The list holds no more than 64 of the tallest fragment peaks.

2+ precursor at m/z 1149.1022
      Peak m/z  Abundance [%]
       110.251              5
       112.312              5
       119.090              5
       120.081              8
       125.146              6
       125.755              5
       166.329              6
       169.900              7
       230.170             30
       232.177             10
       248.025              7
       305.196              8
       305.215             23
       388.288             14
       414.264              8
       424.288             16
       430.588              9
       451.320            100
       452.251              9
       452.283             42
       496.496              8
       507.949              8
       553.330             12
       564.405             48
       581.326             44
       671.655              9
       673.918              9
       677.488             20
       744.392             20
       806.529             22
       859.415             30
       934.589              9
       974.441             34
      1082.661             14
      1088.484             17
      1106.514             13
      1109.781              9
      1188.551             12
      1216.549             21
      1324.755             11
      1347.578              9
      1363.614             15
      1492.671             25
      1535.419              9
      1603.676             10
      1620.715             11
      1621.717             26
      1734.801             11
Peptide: (+304.21)-FEYDDNQFQELLK(+304.21), 0.99
Modifications: a TMTpro tag on the N-terminus and a TMTpro tag on K13; Molecular formula: C93[13C]14H159N19[15N]4O32; Backbone bonds with an ion: 12 of 12; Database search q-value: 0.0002; Protein match: unspecific monooxygenase (Cyp2j11, Q3UNV2); Taxon: Mus musculus; Order taken from the database: none
Assignments:
120.081 immonium F
305.215 tag ion
424.288 a1
451.320 y1
452.283 b1
553.330 a2
564.405 y2
581.326 b2
677.488 y3
744.392 b3
806.529 y4
859.415 b4
934.589 y5
974.441 b5
1088.484 b6
1188.551 a7
1216.549 b7
1363.614 b8
1603.676 b10-17
1620.715 b10

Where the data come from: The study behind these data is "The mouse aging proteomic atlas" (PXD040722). Organism(s): Mus musculus. The sample: strain: C57BL/6J; genotype: wild type; mixed in run: ages 6, 15, 24 and 30 months. The proteins were cleaved with trypsin. The instrument in this experiment was Orbitrap Fusion Lumos.